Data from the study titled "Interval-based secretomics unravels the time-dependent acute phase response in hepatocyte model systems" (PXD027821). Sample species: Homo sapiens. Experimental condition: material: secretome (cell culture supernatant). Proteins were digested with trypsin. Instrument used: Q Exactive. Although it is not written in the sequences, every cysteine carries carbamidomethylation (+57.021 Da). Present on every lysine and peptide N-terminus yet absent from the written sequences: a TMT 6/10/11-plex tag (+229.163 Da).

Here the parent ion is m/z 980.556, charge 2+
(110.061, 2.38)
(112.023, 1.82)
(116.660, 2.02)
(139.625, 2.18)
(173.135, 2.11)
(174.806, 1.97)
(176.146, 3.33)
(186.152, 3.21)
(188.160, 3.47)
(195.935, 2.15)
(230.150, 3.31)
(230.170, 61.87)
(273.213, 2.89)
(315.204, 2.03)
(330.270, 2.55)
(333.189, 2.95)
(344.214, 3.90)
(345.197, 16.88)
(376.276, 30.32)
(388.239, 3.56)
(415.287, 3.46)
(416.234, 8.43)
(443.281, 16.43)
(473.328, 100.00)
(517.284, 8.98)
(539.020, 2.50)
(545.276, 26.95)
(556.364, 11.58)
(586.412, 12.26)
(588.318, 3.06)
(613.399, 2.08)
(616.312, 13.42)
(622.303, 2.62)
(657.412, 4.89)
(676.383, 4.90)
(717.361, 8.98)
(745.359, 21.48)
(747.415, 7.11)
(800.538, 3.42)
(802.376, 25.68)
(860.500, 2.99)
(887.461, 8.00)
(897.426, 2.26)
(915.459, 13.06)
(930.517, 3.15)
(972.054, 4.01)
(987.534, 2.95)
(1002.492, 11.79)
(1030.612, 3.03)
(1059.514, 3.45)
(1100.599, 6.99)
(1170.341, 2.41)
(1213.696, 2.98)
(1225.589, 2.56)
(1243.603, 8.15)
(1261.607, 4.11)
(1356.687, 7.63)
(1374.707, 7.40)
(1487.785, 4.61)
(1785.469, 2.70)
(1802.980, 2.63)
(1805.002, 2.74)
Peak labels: 230.170 (cleaved tag), 345.197 (b1), 376.276 (y1), 388.239 (a2), 416.234 (b2), 473.328 (y2), 517.284 (a3), 545.276 (b3), 586.412 (y3), 588.318 (a4), 616.312 (b4), 717.361 (a5), 745.359 (b5), 800.538 (y5), 802.376 (b6), 887.461 (a7), 915.459 (b7), 1002.492 (b8), 1059.514 (b9), 1243.603 (b11-H2O), 1261.607 (b11), 1356.687 (b12-H2O), 1374.707 (b12), 1487.785 (b13)
Call: DAEAEGLSGTTLLPK, probability 0.99
Modified residues: only the fixed ones
Elemental formula: C80[13C]8H148N18[15N]2O29
Cleavages seen: 14 of 14
Source protein: Prenylated Rab acceptor protein 1 (RABAC1, Q9UI14)
Location: 10-24
Taxon: Homo sapiens
Neutral mass: 1959.097 Da
Order not shown by the fragments: none